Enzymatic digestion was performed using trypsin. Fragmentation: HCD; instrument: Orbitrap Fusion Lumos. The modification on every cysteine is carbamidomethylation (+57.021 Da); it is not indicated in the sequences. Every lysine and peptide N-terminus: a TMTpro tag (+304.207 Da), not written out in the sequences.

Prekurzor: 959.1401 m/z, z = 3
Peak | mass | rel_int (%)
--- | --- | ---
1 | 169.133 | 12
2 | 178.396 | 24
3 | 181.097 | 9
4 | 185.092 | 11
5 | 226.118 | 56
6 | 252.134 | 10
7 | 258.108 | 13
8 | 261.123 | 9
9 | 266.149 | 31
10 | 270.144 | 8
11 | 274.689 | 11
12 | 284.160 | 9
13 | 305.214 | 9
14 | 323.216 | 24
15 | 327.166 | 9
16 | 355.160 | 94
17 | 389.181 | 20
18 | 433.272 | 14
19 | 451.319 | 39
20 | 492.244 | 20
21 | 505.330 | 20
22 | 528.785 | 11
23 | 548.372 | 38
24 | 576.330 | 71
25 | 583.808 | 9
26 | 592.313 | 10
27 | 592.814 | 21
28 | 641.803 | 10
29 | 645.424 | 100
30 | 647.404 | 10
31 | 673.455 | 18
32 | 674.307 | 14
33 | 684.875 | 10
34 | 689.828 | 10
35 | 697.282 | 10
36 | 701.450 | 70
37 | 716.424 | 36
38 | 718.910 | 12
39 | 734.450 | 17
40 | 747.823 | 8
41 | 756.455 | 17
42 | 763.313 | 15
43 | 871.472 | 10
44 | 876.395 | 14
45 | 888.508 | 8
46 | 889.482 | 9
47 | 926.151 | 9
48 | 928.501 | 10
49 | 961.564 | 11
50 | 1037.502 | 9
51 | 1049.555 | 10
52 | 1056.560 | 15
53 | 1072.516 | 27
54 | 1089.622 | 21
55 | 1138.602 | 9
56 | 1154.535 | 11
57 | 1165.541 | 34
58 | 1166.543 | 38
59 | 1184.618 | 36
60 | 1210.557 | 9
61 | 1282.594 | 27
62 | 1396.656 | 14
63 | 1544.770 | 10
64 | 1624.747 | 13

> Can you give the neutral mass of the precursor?
With 1.00728 as the proton mass, (m/z − 1.00728) × 3 = 2874.398 Da.

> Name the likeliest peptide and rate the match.
  QTLS[Phospho]PDQQPTAWSYDQPPK (0.99)

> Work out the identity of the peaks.
y(1) +K = 451.319, y(2) +P = 548.372, y(2)++ = 274.689, y(3) +P = 645.424, y(3)++ = 323.216, y(5) +DQ = 888.508, y(7) +SY = 1138.602, b(1) +Q = 433.272, b(3) +TL = 647.404, b(7) = 1154.535, b(8) +Q = 1282.594, y(4)-NH3 = 756.455, b(4)-H3PO4 = 716.424, b(6)-H3PO4 = 928.501, b(7)-H3PO4 = 1056.560, b(8)-H3PO4 = 1184.618, internal PTA-H2O = 252.134, internal PTA = 270.144, internal QPT = 327.166, intact tag = 305.214

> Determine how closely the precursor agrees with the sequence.
theoretical_mz=959.1435; error=-3.5 ppm.

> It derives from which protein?
Phosphatidylinositol 3,4,5-trisphosphate 5-phosphatase 1 (INPP5D, Q92835), residues 931 to 949.

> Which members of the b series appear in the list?
b1, b3, b7 and b8.